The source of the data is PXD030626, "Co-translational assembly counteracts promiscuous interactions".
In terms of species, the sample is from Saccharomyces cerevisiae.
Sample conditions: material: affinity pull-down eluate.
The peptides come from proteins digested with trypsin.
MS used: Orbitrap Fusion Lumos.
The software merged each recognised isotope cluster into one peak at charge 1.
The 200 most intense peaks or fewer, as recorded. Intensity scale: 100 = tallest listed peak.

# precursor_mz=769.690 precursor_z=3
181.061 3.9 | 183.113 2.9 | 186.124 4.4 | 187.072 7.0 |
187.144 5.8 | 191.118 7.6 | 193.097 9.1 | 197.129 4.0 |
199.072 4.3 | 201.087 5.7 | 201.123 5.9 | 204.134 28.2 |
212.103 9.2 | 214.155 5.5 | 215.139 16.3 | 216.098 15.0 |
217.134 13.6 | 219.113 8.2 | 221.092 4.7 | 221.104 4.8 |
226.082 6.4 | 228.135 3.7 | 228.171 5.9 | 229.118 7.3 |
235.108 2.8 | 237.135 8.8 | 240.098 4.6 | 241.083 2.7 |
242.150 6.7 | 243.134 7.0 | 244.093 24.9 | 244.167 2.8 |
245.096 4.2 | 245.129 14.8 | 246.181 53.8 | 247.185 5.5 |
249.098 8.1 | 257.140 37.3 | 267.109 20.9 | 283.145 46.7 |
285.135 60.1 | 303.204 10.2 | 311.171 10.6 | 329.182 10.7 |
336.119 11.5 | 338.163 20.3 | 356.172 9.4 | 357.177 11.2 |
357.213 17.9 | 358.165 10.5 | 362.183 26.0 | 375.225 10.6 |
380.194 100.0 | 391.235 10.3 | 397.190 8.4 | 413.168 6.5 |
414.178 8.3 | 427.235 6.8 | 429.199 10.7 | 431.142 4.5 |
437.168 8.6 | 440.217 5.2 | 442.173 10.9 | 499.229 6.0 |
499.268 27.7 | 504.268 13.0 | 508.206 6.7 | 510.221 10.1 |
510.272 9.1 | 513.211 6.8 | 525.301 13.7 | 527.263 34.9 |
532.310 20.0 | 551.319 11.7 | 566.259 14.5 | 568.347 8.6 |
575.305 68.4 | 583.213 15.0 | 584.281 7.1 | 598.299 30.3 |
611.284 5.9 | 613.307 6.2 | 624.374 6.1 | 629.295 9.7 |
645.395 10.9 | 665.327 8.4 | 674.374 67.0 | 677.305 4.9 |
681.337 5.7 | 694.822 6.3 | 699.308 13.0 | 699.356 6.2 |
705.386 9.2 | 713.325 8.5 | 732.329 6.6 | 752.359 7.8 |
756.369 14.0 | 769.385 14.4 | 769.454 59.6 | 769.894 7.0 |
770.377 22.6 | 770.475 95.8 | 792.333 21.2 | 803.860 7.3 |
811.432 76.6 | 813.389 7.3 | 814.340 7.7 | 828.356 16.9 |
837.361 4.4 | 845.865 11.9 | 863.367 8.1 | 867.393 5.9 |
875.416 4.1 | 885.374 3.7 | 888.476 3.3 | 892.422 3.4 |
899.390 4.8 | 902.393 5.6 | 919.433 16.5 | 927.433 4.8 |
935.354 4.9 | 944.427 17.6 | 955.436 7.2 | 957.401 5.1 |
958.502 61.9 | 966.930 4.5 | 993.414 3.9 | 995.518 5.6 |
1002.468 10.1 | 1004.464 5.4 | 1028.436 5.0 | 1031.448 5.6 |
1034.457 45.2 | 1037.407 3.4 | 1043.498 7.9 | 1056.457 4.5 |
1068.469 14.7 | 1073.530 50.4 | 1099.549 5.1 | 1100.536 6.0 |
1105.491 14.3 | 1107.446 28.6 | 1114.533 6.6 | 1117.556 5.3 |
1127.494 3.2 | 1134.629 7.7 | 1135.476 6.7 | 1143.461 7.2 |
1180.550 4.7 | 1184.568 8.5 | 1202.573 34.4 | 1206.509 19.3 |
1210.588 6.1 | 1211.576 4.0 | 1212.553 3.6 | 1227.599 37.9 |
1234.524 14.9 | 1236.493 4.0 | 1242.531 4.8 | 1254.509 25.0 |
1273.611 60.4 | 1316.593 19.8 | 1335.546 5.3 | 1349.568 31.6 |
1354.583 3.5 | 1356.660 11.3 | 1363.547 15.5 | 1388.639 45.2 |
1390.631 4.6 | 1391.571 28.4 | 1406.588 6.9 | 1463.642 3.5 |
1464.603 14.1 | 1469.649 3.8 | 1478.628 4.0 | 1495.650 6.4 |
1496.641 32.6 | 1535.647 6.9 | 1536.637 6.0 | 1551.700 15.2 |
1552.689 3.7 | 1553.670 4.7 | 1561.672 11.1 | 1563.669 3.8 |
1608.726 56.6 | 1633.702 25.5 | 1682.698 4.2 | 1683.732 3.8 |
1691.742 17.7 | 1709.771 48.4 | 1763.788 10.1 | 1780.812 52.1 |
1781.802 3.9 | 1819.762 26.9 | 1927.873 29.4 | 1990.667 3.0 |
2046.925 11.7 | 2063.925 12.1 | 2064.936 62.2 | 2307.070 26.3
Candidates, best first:
- LEHFATGYDAEDFHVAEEVK: very high, 99%
Chemical formula: C104H147N25O35
Bond coverage: 17 of 19
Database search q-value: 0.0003
Protein: DNA-directed RNA polymerase I subunit RPA34 (RPA34, P47006)
Residues: 168-187
Residues whose order the peaks leave open: L1-E2, V19-K20
Explained peaks:
int. DA: 187.072
int. FA-CO: 191.118
int. GY-CO: 193.097
int. AE: 201.087
int. EV-CO: 201.123
a2+: 215.139
int. FA: 219.113
int. GY: 221.092
y2-H2O+: 228.171
int. EV: 229.118
int. HV: 237.135
b2+: 243.134
y2+: 246.181
y2+ isotope: 247.185
int. EH-H2O: 249.098
int. HF-CO: 257.140
int. EH: 267.109
int. HF: 285.135
int. GYD: 336.119
int. HFA: 356.172
y3-H2O+: 357.213
int. EEV: 358.165
b3-H2O+: 362.183
y3+: 375.225
b3+: 380.194
int. EHF: 414.178
int. VAEE: 429.199
int. DAED: 431.142
int. TGYD: 437.168
int. DFHV: 499.229
a4+: 499.268
y4+: 504.268
b4+: 527.263
y5+: 575.305
b5+: 598.299
y6+: 674.374
b6-H2O+: 681.337
y12++: 694.822
b7+: 756.369
y7+: 811.432
b8+: 919.433
y17-H2O++: 955.436
y8+: 958.502
b17++: 966.930
b18++: 1031.448
b9+: 1034.457
y9+: 1073.530
b10+: 1105.491
y10-H2O+: 1184.568
y10+: 1202.573
y11+: 1273.611
b12+: 1349.568
y12+: 1388.639
b13-H2O+: 1478.628
b13+: 1496.641
y13+: 1551.700
y14+: 1608.726
b14+: 1633.702
y15+: 1709.771
y16-NH3+: 1763.788
y16+: 1780.812
y16+ isotope: 1781.802
y17+: 1927.873
y18-H2O+: 2046.925
y18+: 2064.936
prec+: 2307.070